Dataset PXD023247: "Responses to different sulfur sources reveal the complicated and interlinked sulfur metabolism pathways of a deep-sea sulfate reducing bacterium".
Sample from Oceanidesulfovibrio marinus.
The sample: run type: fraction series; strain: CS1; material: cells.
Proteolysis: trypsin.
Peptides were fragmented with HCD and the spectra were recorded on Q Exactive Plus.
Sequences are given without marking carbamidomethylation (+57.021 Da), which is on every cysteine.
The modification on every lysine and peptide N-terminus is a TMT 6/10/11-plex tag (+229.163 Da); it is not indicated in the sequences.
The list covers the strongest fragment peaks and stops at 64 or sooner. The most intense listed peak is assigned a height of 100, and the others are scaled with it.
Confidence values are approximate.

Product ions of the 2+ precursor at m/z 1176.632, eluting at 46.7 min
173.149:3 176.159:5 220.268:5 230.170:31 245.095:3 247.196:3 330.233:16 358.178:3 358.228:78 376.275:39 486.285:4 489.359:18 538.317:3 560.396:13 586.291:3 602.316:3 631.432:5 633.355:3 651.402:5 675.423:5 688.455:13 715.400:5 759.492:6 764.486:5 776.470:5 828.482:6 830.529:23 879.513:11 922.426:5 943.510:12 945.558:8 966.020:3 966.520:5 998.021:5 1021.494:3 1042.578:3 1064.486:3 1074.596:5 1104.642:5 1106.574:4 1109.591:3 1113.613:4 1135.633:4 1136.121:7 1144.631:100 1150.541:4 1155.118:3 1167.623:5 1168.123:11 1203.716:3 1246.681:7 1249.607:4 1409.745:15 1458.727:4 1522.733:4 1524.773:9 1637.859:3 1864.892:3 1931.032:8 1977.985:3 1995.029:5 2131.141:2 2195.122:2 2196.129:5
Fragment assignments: 376.275 y1 | 489.359 y2 | 560.396 y3 | 631.432 y4 | 688.455 y5 | 759.492 y6 | 830.529 y7 | 945.558 y8 | 1074.596 y9 | 1246.681 y11 | 1409.745 y12 | 1524.773 y13 | 1637.859 y14 | 1995.029 y17 | 998.021 y17^2+ | 358.228 b1 | 602.316 b3 | 715.400 b4 | 828.482 b5 | 943.510 b6 | 1106.574 b7 | 1522.733 b11 | 1931.032 y17-CH4SO | 1977.985 y17-NH3 | 966.020 y17-CH4SO^2+ | 538.317 b3-CH4SO | 651.402 b4-CH4SO | 764.486 b5-CH4SO | 879.513 b6-CH4SO | 1042.578 b7-CH4SO | 1113.613 b8-CH4SO | 1458.727 b11-CH4SO | 330.233 a1 | 1144.631 prec-CH4SO^2+ | 1167.623 prec-H2O^2+ | 1168.123 prec-NH3^2+ | 245.095 int(PM[Oxidation]) | 358.178 int(PM[Oxidation]L) | 586.291 int(PM[Oxidation]LLD) | 230.170 whole tag | 966.520 y17-CH4SO^2+ 13C
Putative peptide: QPM[Oxidation]LLDYATEDAAGAALK
Match confidence: near certain
Formula: C98[13C]8H172N22[15N]2O33S
Matched intensity: 85%
Backbone bonds with an ion: 15 of 17
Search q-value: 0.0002
Residues the ladder does not order: P2-M3, A8-T9